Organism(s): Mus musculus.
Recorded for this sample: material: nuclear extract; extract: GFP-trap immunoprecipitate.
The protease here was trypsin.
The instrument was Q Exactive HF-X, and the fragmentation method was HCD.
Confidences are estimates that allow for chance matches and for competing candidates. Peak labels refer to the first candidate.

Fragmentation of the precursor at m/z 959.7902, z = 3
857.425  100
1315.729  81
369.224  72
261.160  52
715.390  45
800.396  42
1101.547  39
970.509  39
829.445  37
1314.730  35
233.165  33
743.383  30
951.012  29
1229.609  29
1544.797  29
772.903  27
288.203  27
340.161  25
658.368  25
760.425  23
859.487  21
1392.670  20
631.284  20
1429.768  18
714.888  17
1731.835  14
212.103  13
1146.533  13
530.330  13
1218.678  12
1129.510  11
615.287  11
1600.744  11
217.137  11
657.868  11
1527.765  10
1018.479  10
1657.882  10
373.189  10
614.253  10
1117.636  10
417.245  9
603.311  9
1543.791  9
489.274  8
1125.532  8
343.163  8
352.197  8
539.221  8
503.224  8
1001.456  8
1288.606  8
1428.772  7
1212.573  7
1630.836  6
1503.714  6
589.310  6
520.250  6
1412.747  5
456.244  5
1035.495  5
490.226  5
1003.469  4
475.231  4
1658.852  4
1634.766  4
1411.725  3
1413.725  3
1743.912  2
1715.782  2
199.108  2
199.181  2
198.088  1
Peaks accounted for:
369.224,y3 +PPR
589.310,y5 +GY
743.383,y7 +PG
800.396,y8 +G
857.425,y9 +G
970.509,y10 +L
1101.547,y11 +M
1229.609,y12 +Q
1392.670,y13 +Y
1634.766,y15 +NQ
1731.835,y16 +P
373.189,b3 +MIQ
615.287,b5 +NQ
1018.479,b9
1146.533,b10 +Q
352.197,y3-NH3
1212.573,y12-NH3
1503.714,y14-NH3
1001.456,b9-NH3
1129.510,b10-NH3
217.137,a2
212.103,int(GGP)
340.161,int(QPN)
503.224,int(PNQY)
631.284,int(PNQYQ)
Rank 1: MIQNQNAAFQPNQYQMLGGPGGYPPR
Match probability: 0.99
PTMs: none
Molecular formula: C126H189N37O37S2
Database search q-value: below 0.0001
From protein: 5'-3' exoribonuclease 2 (Xrn2, Q9DBR1)
Position in protein: 896-921
Measured neutral mass: 2876.349 Da
Likely also present: FLIDNPTEKVTEIELR (2+, m/z 959.02): b2 261.160, y2 288.203, y3 417.245, y4 530.330, b5 603.311, y7 859.487, y11 1314.730, y12 1428.772, y13 1543.791